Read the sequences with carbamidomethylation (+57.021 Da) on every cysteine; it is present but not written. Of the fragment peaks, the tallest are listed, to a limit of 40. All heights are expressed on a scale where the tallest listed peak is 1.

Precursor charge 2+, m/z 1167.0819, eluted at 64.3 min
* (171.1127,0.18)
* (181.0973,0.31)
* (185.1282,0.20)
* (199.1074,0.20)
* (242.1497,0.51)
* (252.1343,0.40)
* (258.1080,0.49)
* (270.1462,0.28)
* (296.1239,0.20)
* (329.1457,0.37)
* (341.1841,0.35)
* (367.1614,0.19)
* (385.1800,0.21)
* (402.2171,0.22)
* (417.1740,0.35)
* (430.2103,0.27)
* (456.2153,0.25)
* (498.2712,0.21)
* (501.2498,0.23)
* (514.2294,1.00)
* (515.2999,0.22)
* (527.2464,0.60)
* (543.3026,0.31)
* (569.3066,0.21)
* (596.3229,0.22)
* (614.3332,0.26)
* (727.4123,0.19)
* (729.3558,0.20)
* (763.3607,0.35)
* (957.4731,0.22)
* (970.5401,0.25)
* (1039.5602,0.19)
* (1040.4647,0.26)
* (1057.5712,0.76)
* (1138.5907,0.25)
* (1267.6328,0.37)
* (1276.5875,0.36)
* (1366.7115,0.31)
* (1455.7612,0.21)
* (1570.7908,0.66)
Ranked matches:
  LAGMGLALKDSPPGFDPTAAADAF: 90%
Modifications: none; Formula: C105H161N25O33S; Precursor mass error: +3.6 ppm; Bonds covered: 10 of 23; Protein match: DNA-directed RNA polymerase subunit alpha (rpoA, A0ABY6IA33); Location: 301-324; Taxon: Streptomyces peucetius; Measured neutral mass: 2332.149 Da; Specificity: one end was not made by the enzyme
Ion assignments: 185.13 b2, 242.15 b3, 252.13 int PPG, 258.11 int AAD, 270.15 int PTA, 329.15 int AAAD, 341.18 int PTAA, 402.22 a5, 417.17 int PGFD, 430.21 b5, 514.23 int PPGFD, 515.30 a6, 527.25 int PTAAAD, 543.30 b6, 569.31 b12-NH3++, 596.32 b7-H2O, 614.33 b7, 727.41 b8, 763.36 y8, 970.54 b10, 1039.56 b11-H2O, 1057.57 b11, 1276.59 y13, 1455.76 b15, 1570.79 b16

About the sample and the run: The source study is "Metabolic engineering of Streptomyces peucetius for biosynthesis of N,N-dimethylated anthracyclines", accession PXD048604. Sample: Streptomyces peucetius subsp. caesius. Protein digestion was performed with trypsin. Precursors were fragmented using HCD; instrument: Q Exactive HF.